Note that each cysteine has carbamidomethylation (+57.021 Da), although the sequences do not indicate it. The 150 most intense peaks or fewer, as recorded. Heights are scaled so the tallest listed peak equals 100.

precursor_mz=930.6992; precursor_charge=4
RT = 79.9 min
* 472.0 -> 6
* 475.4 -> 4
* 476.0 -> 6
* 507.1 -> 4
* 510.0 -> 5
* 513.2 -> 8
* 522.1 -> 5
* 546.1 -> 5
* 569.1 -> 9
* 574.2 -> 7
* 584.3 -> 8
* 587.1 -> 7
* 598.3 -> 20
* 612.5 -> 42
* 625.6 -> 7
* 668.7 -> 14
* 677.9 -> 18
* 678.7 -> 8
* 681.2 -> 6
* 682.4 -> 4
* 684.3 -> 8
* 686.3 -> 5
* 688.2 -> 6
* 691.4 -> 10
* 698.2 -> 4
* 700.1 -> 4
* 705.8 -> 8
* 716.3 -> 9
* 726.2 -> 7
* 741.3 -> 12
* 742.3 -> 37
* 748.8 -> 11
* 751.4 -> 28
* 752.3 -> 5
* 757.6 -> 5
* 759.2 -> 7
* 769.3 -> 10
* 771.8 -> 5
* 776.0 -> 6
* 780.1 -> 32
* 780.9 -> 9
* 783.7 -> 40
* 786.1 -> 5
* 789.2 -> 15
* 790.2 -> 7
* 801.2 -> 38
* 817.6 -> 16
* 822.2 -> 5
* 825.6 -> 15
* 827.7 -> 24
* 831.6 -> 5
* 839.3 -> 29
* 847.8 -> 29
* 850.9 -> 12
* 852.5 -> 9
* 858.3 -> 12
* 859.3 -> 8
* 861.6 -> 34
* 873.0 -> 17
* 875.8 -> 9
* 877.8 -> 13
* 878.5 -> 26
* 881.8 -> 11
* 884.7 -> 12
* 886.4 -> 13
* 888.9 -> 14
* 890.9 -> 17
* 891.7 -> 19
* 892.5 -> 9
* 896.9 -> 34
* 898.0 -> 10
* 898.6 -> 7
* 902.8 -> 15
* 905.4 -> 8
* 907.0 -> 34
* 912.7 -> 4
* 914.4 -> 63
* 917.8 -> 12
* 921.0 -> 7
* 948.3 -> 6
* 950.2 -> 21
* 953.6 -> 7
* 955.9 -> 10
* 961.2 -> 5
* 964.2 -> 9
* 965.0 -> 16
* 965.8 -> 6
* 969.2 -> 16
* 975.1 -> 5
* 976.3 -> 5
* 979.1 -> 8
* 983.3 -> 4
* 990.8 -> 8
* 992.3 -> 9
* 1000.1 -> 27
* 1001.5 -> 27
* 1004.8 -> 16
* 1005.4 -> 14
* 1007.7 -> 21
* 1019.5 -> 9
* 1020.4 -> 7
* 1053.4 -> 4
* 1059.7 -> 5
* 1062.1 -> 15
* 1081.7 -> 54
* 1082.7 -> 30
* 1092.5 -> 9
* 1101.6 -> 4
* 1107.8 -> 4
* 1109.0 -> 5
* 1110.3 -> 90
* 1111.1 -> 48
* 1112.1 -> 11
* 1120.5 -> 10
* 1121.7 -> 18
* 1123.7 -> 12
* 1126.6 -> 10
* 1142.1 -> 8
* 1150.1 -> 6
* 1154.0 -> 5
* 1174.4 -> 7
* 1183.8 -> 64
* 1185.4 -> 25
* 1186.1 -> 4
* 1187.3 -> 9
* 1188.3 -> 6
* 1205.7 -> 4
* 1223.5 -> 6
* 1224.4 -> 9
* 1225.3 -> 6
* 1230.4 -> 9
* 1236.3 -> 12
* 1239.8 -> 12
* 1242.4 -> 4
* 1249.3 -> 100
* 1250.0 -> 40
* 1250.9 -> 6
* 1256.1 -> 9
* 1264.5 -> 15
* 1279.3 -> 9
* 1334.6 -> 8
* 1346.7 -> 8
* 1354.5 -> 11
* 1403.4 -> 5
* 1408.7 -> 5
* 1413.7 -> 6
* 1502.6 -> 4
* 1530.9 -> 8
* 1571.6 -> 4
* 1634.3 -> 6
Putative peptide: RPEEIGAGDQGIMFGYATDETPELMPLTHMLATK
ID confidence: 90%
Also possible: nothing close
Calculated monoisotopic mass: 3718.7681 Da | Error: -0.1 ppm | Matched intensity: 32% | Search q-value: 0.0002
Marked peaks: 612.5 [b12^2+] | 677.9 [b13^2+] | 751.4 [b14^2+] | 780.1 [b15^2+] | 801.2 [y7] | 861.6 [b16^2+] | 896.9 [b17^2+] | 914.4 [y8] | 964.2 [y17^2+] | 1000.1 [y18^2+] | 1004.8 [b19^2+] | 1053.4 [b10] | 1081.7 [y19^2+] | 1110.3 [b11 or y20^2+] | 1183.8 [y21^2+] | 1223.5 [b12] | 1249.3 [y22^2+] | 1354.5 [b13]

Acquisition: The proteins had been digested by trypsin. Fragmentation was done with CID. Low-resolution MS/MS; allow 0.5 m/z on fragment masses.